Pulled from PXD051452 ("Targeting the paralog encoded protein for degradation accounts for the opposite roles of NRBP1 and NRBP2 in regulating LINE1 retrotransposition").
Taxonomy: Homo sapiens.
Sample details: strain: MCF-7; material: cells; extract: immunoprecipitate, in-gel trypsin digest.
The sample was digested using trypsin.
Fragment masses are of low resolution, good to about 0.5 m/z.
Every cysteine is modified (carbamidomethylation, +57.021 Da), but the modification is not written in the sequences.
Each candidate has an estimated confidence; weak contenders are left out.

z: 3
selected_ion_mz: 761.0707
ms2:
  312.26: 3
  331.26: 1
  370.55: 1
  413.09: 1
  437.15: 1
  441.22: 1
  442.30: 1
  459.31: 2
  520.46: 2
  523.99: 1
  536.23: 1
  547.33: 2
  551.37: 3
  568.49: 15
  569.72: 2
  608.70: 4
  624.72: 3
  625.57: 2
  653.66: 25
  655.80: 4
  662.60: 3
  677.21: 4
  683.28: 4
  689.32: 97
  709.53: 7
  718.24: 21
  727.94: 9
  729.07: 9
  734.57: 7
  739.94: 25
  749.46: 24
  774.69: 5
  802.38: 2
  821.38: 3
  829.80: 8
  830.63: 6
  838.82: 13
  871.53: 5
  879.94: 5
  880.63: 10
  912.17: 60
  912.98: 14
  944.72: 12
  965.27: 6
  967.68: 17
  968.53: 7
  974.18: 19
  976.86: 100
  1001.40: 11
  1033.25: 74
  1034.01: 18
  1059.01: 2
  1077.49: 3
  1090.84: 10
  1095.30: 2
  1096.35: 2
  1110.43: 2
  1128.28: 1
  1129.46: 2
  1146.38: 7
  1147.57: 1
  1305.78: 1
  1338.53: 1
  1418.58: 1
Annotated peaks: y4 (551.37), y9²⁺ (568.49), y11 +GL (1305.78), y11²⁺ (653.66), y12²⁺ +E (718.24), y13²⁺ +I (774.69), y14²⁺ +Q (838.82), y15²⁺ +M[Oxidation] (912.17), y15³⁺ (608.70), y16²⁺ +E (976.86), y17²⁺ +L (1033.25), y17³⁺ (689.32), y18²⁺ +D (1090.84), b6 (734.57), y16-H2O²⁺ (967.68), b10-NH3 (1129.46)
Putative peptide: TDLEM[Oxidation]QIEGLKE[Methyl]ELAYLKK
Chance of being right: 40%
Alternatives: TDLEM[Oxidation]QIEGLKEE[Methyl]LAYLKK 25%; TDLEM[Oxidation]QIEGLK[Methyl]EELAYLKK 5%
The doubt is over which residue is modified.